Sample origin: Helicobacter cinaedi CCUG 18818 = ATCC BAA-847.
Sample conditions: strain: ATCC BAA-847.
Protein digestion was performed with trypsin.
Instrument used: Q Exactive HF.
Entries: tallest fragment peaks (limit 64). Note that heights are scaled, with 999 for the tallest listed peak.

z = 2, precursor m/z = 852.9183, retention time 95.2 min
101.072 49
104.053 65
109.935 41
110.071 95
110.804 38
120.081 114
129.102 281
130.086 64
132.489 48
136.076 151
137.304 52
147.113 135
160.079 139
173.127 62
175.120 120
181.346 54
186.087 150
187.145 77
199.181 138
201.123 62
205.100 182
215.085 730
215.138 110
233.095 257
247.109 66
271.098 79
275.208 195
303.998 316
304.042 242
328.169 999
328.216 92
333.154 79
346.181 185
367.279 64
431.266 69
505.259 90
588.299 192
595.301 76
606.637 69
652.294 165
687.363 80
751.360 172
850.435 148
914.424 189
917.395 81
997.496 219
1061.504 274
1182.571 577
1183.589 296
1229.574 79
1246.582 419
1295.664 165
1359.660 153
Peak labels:
147.113,y1 +K
275.208,y2 +K
505.259,y4 +DD
652.294,y5 +M(ox)
751.360,y6 +V
914.424,y7 +Y
1061.504,y8 +F
1246.582,y10 +GQ
1359.660,y11 +L
233.095,b2 +MT
346.181,b3 +L
129.102,y1-H2O
130.086,y1-NH3
588.299,y5-CH4SO
687.363,y6-CH4SO
850.435,y7-CH4SO
997.496,y8-CH4SO
1229.574,y10-NH3
1295.664,y11-CH4SO
215.085,b2-H2O
328.169,b3-H2O
1182.571,b10-H2O
205.100,a2
186.087,int GQ
187.145,int TL-CO
215.138,int TL
247.109,int VM(ox)
333.154,int GQF
101.072,Imm-Q
104.053,Imm-M
120.081,Imm-F
136.076,Imm-Y
Top hit: MTLLGQFYVM(ox)DDKK, 99%
PTMs: oxidation on M10
Elemental formula: C76H121N17O23S2
Theoretical neutral mass: 1703.8263 Da
Mass error: -2.5 ppm
Share of listed intensity explained: 75%
Bonds covered: 10 of 13
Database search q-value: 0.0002
Observed mass: 1703.822 Da
Residues the ladder does not order: M1-T2, G5-Q6